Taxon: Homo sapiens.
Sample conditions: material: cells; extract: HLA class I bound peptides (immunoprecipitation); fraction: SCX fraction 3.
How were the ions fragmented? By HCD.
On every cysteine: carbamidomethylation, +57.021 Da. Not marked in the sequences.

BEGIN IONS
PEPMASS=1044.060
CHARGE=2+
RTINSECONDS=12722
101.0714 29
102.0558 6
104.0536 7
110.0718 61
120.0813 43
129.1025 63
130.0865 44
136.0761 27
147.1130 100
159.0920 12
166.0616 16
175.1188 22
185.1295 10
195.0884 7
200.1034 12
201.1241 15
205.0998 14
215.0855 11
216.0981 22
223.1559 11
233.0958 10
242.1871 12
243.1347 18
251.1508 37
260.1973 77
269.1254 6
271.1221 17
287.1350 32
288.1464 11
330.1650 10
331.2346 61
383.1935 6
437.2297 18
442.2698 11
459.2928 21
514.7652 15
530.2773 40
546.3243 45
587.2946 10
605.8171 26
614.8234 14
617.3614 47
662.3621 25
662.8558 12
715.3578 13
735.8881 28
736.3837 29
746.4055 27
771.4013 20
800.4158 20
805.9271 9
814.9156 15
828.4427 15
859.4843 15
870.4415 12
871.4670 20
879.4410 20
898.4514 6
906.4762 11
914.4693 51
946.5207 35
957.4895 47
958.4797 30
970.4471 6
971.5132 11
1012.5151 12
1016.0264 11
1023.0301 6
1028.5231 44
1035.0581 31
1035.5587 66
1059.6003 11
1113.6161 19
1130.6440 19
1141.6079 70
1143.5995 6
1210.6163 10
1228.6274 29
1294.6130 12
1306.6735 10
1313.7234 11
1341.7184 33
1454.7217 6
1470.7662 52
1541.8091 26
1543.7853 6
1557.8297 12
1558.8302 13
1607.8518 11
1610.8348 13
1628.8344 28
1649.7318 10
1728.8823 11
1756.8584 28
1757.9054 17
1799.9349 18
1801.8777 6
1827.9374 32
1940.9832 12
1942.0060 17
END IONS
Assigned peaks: 147.1130 y1 +K, 260.1973 y2 +L, 331.2346 y3 +A, 459.2928 y4 +Q, 546.3243 y5 +S, 617.3614 y6 +A, 746.4055 y7 +E, 859.4843 y8 +L, 946.5207 y9 +S, 1059.6003 y10 +L, 1130.6440 y11 +A, 1557.8297 y15, 288.1464 b2 +MR, 530.2773 b4 +LE, 587.2946 b5 +G, 715.3578 b6 +Q, 828.4427 b7 +L, 957.4895 b8 +E, 1028.5231 b9 +A, 514.7652 b9++, 1141.6079 b10 +L, 1228.6274 b11 +S, 614.8234 b11++, 1341.7184 b12 +L, 1470.7662 b13 +E, 735.8881 b13++, 1541.8091 b14 +A, 771.4013 b14++, 1628.8344 b15 +S, 814.9156 b15++, 1827.9374 b17 +QA, 914.4693 b17++, 129.1025 y1-H2O, 130.0865 y1-NH3, 242.1871 y2-H2O, 442.2698 y4-NH3, 1113.6161 y11-NH3, 271.1221 b2-NH3, 1210.6163 b11-H2O, 605.8171 b11-H2O++, 662.3621 b12-H2O++, 662.8558 b12-NH3++, 1610.8348 b15-H2O, 805.9271 b15-H2O++, 870.4415 b16-NH3++, 1313.7234 a12, 1799.9349 a17, 1035.0581 p-H2O++, 1035.5587 p-NH3++, 185.1295 internal AL, 200.1034 internal QA, 201.1241 internal LS, 216.0981 internal SQ, 243.1347 internal LE, 269.1254 internal ASQ-H2O, 287.1350 internal ASQ, 330.1650 internal SLE, 101.0714 imm(Q), 102.0558 imm(E), 104.0536 imm(M), 736.3837 b13++ isotope, 1558.8302 y15 isotope
Match: MRLEGQLEALSLEASQALK (almost certain, 99%)
Bond coverage: 16 of 18
From protein: Golgin subfamily A member 3 (GOLGA3, Q08378)
Neutral mass: 2086.105 Da
Residues whose order the peaks leave open: M1-R2, L3-E4